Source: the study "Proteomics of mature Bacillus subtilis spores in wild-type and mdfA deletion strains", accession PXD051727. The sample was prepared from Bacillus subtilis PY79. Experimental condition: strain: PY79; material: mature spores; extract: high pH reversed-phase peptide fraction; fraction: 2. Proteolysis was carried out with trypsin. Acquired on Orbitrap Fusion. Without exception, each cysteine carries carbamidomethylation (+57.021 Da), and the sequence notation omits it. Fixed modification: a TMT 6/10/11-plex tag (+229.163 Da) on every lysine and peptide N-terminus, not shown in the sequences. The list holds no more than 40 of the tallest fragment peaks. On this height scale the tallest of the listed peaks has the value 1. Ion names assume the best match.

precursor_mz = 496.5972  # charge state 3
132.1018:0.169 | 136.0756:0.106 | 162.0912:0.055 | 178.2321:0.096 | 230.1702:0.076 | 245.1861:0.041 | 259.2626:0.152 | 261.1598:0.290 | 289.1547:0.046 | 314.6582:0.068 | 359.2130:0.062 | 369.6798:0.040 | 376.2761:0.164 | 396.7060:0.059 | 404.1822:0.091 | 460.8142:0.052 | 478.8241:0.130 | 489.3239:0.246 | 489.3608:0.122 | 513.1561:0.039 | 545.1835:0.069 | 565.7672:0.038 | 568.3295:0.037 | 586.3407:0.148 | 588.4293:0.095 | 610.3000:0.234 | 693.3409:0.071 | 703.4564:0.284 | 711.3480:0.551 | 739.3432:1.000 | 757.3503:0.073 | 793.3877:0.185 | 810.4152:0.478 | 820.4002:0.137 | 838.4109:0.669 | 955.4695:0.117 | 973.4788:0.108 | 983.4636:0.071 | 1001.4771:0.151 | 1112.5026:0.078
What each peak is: y1 132.1018, y2 245.1861, b1 359.2130, b3 586.3407, b4 739.3432, b5 838.4109, b6 1001.4771, b3-H2O 568.3295, b5-H2O 820.4002, b6-H2O 983.4636, b7-H2O 1112.5026, a4 711.3480, a5 810.4152, a6 973.4788, internal-E[Cation:Al]VYE 545.1835, Y immonium 136.0756, whole tag 230.1702
Proposed peptide: ELNEVYELLL, carrying an aluminium ion in place of three protons (+23.958 Da) at an undetermined site (90%)
From protein: Sigma-G-dependent sporulation-specific SASP protein (csgA, P54379); Position in protein: 73-82; Species: Bacillus subtilis; Neutral mass: 1486.770 Da